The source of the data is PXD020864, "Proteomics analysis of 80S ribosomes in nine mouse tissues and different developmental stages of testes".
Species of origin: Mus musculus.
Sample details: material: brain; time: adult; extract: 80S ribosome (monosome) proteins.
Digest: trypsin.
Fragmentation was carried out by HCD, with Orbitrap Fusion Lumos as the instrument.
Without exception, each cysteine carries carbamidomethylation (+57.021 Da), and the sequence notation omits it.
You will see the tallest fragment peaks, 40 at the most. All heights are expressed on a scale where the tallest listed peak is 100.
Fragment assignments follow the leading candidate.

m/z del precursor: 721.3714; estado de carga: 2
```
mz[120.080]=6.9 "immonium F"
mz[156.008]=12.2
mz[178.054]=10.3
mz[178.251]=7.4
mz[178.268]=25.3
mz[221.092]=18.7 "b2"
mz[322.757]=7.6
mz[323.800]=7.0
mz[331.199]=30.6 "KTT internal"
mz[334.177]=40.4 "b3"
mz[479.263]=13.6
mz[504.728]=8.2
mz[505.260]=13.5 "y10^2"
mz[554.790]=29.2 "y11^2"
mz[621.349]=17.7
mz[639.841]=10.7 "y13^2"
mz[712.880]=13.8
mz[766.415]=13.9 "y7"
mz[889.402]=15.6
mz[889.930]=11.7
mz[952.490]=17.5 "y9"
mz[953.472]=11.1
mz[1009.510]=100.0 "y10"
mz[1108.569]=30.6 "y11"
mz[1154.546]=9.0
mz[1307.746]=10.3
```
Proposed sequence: YGLVGGEGGKTTFR
Probability: 90%
Competing matches: none
Modified residues: none | Chemical formula: C64H100N18O20 | Theoretical neutral mass: 1440.7361 Da | Mass error: -5.5 ppm | Share of listed intensity explained: 63% | Cleavages seen: 6 of 13 | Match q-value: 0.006 | Order not shown by the fragments: G6-E7, G8-R14